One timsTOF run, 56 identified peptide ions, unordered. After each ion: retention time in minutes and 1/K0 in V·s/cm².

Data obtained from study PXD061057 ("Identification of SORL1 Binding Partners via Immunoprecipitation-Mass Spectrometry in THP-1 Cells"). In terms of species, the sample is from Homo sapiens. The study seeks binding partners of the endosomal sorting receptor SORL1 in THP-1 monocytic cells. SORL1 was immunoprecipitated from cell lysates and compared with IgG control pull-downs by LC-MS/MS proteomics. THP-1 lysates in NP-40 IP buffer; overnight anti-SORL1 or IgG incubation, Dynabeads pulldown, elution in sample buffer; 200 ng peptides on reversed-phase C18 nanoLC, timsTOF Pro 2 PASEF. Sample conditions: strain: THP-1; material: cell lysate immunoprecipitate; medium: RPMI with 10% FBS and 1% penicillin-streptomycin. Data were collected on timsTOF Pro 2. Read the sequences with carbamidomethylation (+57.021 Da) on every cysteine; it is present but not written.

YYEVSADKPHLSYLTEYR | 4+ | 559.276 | 41.9 min | 0.869
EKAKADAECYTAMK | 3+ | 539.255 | 15.9 min | 0.820
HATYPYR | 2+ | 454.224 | 10.7 min | 0.806
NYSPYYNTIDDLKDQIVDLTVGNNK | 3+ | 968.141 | 65.9 min | 0.979
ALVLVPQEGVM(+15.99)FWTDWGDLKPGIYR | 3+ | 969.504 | 67.1 min | 1.030
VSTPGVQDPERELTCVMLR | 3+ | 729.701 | 52.9 min | 0.896
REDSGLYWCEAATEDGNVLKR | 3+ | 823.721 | 43.6 min | 1.026
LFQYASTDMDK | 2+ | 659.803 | 36.3 min | 0.958
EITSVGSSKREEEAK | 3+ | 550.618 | 12.4 min | 0.827
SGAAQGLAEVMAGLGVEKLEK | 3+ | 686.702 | 62.0 min | 0.969
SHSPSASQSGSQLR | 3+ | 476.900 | 11.2 min | 0.736
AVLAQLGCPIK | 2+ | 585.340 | 41.2 min | 0.889
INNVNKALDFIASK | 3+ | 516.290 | 44.0 min | 0.755
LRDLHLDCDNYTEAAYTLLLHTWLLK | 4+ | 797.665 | 66.9 min | 1.011
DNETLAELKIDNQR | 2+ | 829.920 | 36.9 min | 1.093
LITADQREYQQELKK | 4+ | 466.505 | 25.8 min | 0.766
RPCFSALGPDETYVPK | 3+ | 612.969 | 40.9 min | 0.877
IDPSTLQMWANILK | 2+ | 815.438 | 67.3 min | 1.057
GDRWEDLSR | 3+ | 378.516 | 24.3 min | 0.718
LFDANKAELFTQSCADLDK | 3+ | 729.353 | 48.8 min | 0.877
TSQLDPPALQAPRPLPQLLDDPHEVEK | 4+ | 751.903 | 54.2 min | 1.011
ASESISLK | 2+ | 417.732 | 20.3 min | 0.752
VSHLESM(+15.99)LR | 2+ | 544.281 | 17.0 min | 0.851
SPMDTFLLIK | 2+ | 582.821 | 59.8 min | 0.871
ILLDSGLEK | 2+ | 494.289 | 37.3 min | 0.827
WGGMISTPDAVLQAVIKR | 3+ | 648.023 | 64.3 min | 0.896
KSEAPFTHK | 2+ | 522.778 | 2.3 min | 0.817
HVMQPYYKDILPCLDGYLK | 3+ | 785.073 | 58.7 min | 0.920
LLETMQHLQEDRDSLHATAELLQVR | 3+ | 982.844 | 53.0 min | 1.062
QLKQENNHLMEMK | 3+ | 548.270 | 19.3 min | 0.836
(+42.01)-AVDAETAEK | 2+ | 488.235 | 17.0 min | 0.770
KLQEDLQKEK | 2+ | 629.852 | 11.8 min | 0.937
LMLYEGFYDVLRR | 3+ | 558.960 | 61.7 min | 0.831
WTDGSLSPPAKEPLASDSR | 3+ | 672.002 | 37.0 min | 0.854
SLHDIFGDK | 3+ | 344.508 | 31.2 min | 0.697
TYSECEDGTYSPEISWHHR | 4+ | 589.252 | 33.2 min | 0.815
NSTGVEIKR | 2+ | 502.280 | 11.9 min | 0.825
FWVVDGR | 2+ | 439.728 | 40.4 min | 0.803
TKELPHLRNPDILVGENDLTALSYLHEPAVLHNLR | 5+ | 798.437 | 59.3 min | 0.993
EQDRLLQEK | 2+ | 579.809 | 16.0 min | 0.893
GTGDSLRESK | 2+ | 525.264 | 3.0 min | 0.835
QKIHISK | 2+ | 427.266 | 0.5 min | 0.769
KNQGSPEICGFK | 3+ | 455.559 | 21.9 min | 0.714
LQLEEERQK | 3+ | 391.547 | 15.5 min | 0.691
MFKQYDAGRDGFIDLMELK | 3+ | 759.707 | 56.6 min | 0.923
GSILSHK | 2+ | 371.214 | 2.9 min | 0.723
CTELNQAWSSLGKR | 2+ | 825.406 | 37.9 min | 1.095
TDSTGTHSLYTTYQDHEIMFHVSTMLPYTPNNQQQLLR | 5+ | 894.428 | 60.1 min | 0.987
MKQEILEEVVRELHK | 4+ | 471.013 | 47.2 min | 0.731
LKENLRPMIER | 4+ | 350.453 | 24.3 min | 0.713
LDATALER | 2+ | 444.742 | 27.9 min | 0.768
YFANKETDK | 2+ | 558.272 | 11.0 min | 0.845
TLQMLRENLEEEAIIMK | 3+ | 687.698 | 55.5 min | 0.915
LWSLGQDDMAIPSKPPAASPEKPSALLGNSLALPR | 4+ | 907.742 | 62.2 min | 0.959
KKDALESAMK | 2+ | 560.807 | 10.7 min | 0.857
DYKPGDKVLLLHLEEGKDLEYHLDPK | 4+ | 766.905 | 48.6 min | 0.983